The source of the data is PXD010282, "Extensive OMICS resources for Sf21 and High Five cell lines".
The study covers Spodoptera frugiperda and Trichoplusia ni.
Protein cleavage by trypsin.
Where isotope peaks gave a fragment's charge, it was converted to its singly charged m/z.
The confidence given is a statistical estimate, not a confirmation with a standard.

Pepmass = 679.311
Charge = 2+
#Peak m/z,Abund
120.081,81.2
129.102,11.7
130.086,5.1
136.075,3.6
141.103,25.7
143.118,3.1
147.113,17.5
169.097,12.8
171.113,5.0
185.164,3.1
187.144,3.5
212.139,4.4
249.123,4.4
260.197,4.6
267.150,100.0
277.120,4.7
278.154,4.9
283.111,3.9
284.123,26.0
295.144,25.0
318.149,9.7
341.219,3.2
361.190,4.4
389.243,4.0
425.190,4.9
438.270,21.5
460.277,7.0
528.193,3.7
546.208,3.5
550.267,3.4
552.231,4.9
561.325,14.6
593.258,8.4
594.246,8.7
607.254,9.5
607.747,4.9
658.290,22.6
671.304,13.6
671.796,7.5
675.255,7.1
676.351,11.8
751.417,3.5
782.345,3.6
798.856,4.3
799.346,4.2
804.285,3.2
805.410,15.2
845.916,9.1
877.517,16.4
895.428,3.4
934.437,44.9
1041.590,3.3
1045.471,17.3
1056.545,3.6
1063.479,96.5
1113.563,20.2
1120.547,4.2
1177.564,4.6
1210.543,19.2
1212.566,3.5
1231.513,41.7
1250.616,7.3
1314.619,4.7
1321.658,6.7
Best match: FFEEEDTAELK (prob. 99%)
Modifications: none
Calculated mass: 1356.6085 Da
Explained intensity: 54%
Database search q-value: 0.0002
Order not shown by the fragments: none
Ion assignments: y1 147.113, y2 260.197, y3 389.243, y4 460.277, y5 561.325, y6 676.351, y8 934.437, y9 1063.479, y10 1210.543, b2 295.144, y1-H2O 129.102, y1-NH3 130.086, y9-H2O 1045.471, a2 267.150, internal-FE-CO 249.123, internal-FE 277.120, imm. F 120.081